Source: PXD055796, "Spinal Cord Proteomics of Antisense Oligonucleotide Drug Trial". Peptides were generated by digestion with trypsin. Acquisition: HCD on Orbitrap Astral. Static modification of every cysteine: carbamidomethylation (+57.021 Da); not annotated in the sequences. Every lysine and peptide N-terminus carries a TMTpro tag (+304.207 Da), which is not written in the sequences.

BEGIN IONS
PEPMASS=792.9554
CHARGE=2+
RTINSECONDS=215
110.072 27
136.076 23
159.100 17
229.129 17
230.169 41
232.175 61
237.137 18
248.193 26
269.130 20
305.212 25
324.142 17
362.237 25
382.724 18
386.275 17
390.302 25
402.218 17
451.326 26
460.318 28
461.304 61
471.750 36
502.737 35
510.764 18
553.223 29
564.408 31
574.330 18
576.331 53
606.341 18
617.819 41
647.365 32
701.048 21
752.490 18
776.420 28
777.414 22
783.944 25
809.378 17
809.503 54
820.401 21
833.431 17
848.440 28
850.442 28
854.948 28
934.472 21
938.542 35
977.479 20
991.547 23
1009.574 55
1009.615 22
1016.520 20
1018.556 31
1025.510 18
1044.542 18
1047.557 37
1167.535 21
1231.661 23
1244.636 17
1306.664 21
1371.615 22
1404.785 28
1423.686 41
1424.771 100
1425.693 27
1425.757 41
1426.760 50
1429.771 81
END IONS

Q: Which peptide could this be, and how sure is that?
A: GVDAQ(deam)GTLSK
P(correct): 0.99

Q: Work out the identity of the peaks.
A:
* 461.30 = b2
* 1009.57 = y7
* 809.50 = y5
* 576.33 = b3
* 1047.56 = b8
* 938.54 = y6
* 647.37 = b4
* 776.42 = b5
* 451.33 = y1
* 783.94 = p-H2O++
* 362.24 = b1
* 305.21 = intact tag
* 934.47 = b7
* 752.49 = y4
* 833.43 = b6